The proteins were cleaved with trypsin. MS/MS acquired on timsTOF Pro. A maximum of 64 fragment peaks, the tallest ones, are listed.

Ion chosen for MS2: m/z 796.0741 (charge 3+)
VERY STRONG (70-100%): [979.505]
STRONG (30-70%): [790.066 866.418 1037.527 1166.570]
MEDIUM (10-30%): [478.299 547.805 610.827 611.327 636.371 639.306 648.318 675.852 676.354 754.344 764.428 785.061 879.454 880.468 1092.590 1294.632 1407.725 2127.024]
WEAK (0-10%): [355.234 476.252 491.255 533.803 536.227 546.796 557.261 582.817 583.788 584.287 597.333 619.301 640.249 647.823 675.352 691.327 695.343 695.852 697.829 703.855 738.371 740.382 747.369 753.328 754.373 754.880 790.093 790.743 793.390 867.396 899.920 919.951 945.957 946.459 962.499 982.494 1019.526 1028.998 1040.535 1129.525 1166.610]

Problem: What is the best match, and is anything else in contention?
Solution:
- EAMGHNLIILQEGTDQSAFALK (confidence 0.98)

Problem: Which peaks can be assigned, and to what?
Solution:
  979.51 b(9)
  1037.53 y(10)
  866.42 b(8)
  790.07 prec-H2O 3+
  1166.57 y(11)
  1092.59 b(10)
  636.37 y(6)
  764.43 y(7)
  1407.73 y(13)
  611.33 b(11) 2+ isotope
  610.83 b(11) 2+
  2127.02 b(20)
  478.30 y(4)
  675.85 b(12) 2+ isotope
  879.45 y(8)
  1294.63 y(12)
  639.31 y(12)-NH3 2+
  946.46 b(18)-NH3 2+
  675.35 b(12) 2+
  1019.53 y(10)-H2O
  584.29 y(11) 2+ isotope
  753.33 b(7)
  546.80 b(10) 2+
  355.23 internal ILQ
  867.40 b(16)-NH3 2+
  703.86 b(13) 2+
  640.25 b(6)
  583.79 y(11) 2+
  962.50 y(9)-H2O
  695.85 y(13)-NH3 2+
  754.88 b(14) 2+ isotope
  647.82 y(12) 2+
  695.34 b(13)-NH3 2+
  945.96 b(18)-H2O 2+
  754.37 b(14) 2+

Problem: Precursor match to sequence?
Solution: That is an error of +0.3 ppm, since the calculated m/z is 796.0739.

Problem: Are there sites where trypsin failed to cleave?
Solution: None.

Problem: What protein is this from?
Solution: Blue (Type 1) copper domain protein (Fjoh_2412, A5FH82), residues 89 to 110.

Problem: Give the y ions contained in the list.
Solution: y4, y6, y7, y8, y10, y11, y12 and y13.